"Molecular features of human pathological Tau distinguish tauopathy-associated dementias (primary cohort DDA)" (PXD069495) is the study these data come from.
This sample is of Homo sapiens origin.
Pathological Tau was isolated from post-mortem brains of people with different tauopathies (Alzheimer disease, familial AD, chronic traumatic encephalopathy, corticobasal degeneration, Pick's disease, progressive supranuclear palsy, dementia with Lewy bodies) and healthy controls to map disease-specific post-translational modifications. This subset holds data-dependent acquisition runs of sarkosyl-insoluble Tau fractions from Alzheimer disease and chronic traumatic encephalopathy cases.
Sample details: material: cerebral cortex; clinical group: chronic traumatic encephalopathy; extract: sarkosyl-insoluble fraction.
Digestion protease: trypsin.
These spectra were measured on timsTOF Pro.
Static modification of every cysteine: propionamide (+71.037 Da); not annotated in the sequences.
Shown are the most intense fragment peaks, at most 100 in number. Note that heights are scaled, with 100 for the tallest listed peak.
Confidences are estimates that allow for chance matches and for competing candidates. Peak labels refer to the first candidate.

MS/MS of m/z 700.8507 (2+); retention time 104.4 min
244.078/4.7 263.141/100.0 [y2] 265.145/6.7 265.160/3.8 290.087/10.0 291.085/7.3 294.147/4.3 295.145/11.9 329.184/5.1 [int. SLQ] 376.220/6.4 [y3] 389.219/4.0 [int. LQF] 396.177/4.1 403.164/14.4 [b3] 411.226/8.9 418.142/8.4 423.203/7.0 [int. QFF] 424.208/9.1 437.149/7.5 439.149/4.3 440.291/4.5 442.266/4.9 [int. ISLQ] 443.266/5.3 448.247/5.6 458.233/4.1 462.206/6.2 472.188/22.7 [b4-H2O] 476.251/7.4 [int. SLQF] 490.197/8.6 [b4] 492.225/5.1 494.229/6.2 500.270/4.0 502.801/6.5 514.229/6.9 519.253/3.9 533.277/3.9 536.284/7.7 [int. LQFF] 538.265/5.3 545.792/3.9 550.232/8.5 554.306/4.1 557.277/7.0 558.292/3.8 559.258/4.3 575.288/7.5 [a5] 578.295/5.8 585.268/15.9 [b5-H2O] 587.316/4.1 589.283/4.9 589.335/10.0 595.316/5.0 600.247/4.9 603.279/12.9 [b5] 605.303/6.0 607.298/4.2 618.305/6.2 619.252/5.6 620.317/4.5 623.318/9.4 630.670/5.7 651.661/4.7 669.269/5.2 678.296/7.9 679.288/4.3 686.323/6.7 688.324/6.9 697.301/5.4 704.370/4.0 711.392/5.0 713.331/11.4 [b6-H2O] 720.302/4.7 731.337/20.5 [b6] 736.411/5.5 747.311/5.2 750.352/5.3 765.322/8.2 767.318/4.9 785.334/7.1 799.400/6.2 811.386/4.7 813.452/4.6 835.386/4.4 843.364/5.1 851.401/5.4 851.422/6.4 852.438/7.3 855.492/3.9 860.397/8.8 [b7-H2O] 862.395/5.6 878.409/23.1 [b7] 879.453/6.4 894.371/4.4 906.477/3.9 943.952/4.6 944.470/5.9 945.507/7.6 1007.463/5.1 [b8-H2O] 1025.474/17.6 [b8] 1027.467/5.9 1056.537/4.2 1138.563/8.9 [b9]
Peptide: CDISLQFFLPF
Confidence in the match: 99%
Precursor error: +1.6 ppm | Intensity explained: 41% | Backbone bonds with an ion: 7 of 10 | Organism: Homo sapiens | Peptide ends: one end was not made by the enzyme